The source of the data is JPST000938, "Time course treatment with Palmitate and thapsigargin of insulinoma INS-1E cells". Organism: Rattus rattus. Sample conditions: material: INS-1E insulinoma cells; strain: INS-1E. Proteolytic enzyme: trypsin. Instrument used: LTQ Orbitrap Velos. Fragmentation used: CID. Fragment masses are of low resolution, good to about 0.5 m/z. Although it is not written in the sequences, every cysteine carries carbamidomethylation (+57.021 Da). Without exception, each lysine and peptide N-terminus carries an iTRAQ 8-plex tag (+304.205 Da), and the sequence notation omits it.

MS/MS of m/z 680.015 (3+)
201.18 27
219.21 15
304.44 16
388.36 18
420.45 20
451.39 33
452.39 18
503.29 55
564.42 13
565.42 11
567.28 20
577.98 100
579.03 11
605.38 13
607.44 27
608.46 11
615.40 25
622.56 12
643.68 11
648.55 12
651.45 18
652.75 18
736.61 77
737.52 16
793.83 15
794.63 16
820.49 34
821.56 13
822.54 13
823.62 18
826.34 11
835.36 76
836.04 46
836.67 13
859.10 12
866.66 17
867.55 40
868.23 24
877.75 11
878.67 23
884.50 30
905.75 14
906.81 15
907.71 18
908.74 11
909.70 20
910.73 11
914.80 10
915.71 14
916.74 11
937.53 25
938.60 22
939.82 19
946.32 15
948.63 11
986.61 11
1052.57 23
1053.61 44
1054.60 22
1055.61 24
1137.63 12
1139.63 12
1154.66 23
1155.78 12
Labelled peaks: {"577.98": "y7++", "736.61": "y10++ or y3", "884.50": "b5", "607.44": "y2", "1154.66": "y7", "1052.57": "b7", "567.28": "b2", "823.62": "y4", "304.44": "y2++", "1155.78": "y7 isotope", "1137.63": "y7-NH3", "986.61": "y5"}
Best hit: M(ox)DSTEPAYSEKR
ID confidence: near certain, 99%
Modified residues: oxidation on M1; Chemical formula: C72[13C]14H140N22[15N]2O30S; Calculated mass: 2037.0298 Da; Intensity explained: 26%; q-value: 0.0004